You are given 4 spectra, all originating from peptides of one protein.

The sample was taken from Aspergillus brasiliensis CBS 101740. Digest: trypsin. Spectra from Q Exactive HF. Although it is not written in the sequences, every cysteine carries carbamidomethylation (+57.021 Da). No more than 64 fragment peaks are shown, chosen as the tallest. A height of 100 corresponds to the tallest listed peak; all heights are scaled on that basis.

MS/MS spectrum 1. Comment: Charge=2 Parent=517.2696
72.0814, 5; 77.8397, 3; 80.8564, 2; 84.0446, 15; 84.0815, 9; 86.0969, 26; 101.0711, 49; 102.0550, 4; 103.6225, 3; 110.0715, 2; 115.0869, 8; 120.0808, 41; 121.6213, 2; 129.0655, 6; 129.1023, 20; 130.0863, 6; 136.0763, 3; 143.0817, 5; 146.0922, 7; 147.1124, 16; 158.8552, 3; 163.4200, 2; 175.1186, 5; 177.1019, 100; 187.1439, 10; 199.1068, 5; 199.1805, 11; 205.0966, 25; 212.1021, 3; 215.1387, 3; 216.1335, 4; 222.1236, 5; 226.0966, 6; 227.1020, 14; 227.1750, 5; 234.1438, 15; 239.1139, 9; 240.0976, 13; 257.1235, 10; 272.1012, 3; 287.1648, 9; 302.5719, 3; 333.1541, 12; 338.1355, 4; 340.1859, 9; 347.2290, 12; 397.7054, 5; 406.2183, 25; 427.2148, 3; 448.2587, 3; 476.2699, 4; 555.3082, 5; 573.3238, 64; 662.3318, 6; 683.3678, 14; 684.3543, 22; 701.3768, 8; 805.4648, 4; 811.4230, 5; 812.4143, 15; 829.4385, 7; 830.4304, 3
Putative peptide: GFQQPELSK, 0.99
Labelled peaks: 84.0446 immonium E-H2O | 84.0815 immonium K-NH3 | 86.0969 immonium L/I | 101.0711 immonium Q | 102.0550 immonium E | 120.0808 immonium F | 129.1023 y1-H2O | 130.0863 y1-NH3 | 147.1124 y1 | 177.1019 a2 | 199.1068 PE-CO internal | 205.0966 b2 | 216.1335 y2-H2O | 227.1020 PE internal | 234.1438 y2 | 257.1235 QQ internal | 287.1648 y5++ | 333.1541 b3 | 340.1859 PEL internal | 347.2290 y3 | 406.2183 y7-H2O++ | 427.2148 PELS internal | 476.2699 y4 | 555.3082 y5-H2O | 573.3238 y5 | 683.3678 y6-H2O | 684.3543 y6-NH3 | 701.3768 y6 | 811.4230 y7-H2O | 812.4143 y7-NH3 | 829.4385 y7

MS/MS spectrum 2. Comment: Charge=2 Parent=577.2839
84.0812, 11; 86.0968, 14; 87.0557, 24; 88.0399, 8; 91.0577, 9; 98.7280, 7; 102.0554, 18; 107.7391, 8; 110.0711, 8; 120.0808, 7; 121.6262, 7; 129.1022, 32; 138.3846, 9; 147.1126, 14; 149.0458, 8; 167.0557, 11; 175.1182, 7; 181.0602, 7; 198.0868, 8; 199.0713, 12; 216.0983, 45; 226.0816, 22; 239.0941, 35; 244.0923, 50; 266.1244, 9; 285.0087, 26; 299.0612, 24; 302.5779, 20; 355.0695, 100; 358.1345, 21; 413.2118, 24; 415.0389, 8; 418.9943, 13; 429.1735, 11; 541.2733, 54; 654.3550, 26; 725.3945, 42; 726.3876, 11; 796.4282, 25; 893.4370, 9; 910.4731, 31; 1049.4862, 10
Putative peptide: NENAAIGAHEK, 0.99
Labelled peaks: 84.0812 immonium K-NH3 | 86.0968 immonium L/I | 87.0557 a1 | 102.0554 immonium E | 110.0711 immonium H | 129.1022 y1-H2O | 147.1126 y1 | 216.0983 a2 | 226.0816 b2-H2O | 244.0923 b2 | 266.1244 GAH internal | 358.1345 b3 | 413.2118 y3 | 429.1735 b4 | 541.2733 y5 | 654.3550 y6 | 725.3945 y7 | 796.4282 y8 | 893.4370 y9-NH3 | 910.4731 y9

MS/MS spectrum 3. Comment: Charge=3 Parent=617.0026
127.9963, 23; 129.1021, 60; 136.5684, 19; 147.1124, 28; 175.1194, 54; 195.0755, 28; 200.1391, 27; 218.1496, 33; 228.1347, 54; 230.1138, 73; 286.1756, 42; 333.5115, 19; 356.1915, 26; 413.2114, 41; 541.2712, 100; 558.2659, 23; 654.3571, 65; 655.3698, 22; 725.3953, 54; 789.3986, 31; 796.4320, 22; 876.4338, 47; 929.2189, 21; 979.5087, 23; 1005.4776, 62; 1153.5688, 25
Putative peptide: LNQVIKNENAAIGAHEK, 0.99
Labelled peaks: 129.1021 y1-H2O | 147.1124 y1 | 200.1391 a2 | 228.1347 b2 | 356.1915 b3 | 413.2114 y3 | 541.2712 y5 | 654.3571 y6 | 725.3953 y7 | 796.4320 y8 | 1153.5688 y11

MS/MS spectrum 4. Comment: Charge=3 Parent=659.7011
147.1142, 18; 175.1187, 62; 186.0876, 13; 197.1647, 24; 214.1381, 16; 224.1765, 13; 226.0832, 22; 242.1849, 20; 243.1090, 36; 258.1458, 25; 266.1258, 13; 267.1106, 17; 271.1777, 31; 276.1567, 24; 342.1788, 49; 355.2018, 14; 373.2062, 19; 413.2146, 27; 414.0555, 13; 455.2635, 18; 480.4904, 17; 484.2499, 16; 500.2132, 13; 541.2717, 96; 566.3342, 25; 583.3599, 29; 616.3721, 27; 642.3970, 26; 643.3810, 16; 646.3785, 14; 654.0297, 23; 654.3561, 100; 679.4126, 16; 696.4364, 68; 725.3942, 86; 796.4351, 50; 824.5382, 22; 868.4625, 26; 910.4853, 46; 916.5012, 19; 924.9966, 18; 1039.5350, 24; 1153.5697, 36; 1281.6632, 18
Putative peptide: KLNQVIKNENAAIGAHEK, 0.99
Labelled peaks: 147.1142 y1 | 186.0876 NA internal | 224.1765 b2-H2O | 242.1849 b2 | 243.1090 NQ internal | 258.1458 y2-H2O | 266.1258 GAH internal | 267.1106 HE internal | 276.1567 y2 | 342.1788 NQV internal | 413.2146 y3 | 455.2635 LNQV internal | 484.2499 y4 | 541.2717 y5 | 566.3342 b5-NH3 | 583.3599 b5 | 654.0297 precursor-NH3+++ | 654.3561 y6 | 679.4126 b6-NH3 | 696.4364 b6 | 725.3942 y7 | 796.4351 y8 | 824.5382 b7 | 868.4625 y16++ | 910.4853 y9 | 916.5012 y17-NH3++ | 924.9966 y17++ | 1039.5350 y10 | 1153.5697 y11 | 1281.6632 y12

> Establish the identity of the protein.
Sphingolipid long chain base-responsive protein LSP1 (ASPBRDRAFT_25232, A0A1L9V0Y8).

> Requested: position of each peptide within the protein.
GFQQPELSK (401-409), KLNQVIKNENAAIGAHEK (410-427), LNQVIKNENAAIGAHEK (411-427), NENAAIGAHEK (417-427).

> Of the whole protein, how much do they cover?
Coverage 3% (27/898 residues).